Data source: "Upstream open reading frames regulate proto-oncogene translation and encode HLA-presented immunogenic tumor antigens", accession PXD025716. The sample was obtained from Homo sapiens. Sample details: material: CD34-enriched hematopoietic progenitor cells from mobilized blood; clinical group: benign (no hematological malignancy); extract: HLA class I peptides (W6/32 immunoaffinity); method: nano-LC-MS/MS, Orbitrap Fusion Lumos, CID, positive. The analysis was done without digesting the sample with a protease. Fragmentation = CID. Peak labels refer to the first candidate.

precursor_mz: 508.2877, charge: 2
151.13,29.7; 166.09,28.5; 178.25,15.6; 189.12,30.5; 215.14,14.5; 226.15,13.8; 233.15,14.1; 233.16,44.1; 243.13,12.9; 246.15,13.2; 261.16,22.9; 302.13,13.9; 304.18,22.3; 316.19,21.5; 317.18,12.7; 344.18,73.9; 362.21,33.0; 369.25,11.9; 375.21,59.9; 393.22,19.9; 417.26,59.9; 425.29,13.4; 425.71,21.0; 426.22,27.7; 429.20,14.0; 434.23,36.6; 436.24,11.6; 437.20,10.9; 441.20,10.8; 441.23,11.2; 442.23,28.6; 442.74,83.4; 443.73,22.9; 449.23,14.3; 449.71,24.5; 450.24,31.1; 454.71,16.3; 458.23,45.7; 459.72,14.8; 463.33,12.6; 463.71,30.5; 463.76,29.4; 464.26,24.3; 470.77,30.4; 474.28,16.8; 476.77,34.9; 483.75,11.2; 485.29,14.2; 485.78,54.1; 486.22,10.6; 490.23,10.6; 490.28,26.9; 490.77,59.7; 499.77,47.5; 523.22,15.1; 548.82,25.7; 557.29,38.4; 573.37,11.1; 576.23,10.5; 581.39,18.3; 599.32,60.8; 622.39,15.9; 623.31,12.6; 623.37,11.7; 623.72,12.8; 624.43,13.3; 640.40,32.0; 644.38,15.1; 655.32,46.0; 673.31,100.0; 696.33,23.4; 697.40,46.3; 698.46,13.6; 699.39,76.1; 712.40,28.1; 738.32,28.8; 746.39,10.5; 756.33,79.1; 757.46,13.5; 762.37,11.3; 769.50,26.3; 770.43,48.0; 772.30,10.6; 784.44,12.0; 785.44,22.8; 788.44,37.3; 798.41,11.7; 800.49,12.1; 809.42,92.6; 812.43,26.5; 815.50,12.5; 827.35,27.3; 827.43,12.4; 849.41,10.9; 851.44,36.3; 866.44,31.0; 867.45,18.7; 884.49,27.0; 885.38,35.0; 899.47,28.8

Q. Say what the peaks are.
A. 442.74 b8++, 699.39 b6+, 599.32 y6+, 417.26 b3+, 770.43 b7+, 499.77 p-NH3++, 434.23 b8-NH3++, 712.40 y7+, 304.18 b2+, 867.45 b8-NH3+, 246.15 y2+, 317.18 y3+

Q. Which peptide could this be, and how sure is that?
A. FRLPGQANL
Reliability: secure

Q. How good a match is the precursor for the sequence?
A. Against the calculated m/z of 508.2878, the error is -0.2 ppm.

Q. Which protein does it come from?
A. Rho GTPase-activating protein 24 (ARHGAP24, Q8N264), residues 174 to 182.

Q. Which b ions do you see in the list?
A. b2, b3, b6, b7 and b8.